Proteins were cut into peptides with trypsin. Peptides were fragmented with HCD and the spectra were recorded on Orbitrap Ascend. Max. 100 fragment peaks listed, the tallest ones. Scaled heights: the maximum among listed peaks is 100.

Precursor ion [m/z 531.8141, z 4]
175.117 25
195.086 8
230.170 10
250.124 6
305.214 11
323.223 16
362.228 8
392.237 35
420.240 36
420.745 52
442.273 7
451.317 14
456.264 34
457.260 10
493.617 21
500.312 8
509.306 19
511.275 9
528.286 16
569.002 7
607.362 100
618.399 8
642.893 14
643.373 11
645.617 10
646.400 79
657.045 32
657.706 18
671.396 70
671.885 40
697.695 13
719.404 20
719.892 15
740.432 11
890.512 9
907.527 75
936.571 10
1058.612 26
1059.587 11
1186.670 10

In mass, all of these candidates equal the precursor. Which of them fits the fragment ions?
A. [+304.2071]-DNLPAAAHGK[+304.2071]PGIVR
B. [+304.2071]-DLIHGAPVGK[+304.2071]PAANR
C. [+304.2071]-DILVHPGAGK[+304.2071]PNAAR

B: [+304.2071]-DLIHGAPVGK[+304.2071]PAANR.

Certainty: 99%
Assigned peaks: [(607.362, "y9++"), (646.400, "b3"), (671.396, "y11++"), (420.745, "b5++"), (420.240, "b1"), (392.237, "b4++"), (456.264, "b6++"), (175.117, "y1"), (493.617, "y12+++"), (509.306, "y7++"), (528.286, "y5"), (642.893, "y10++"), (305.214, "tag ion"), (195.086, "internal HG"), (618.399, "a3"), (569.002, "y14+++")]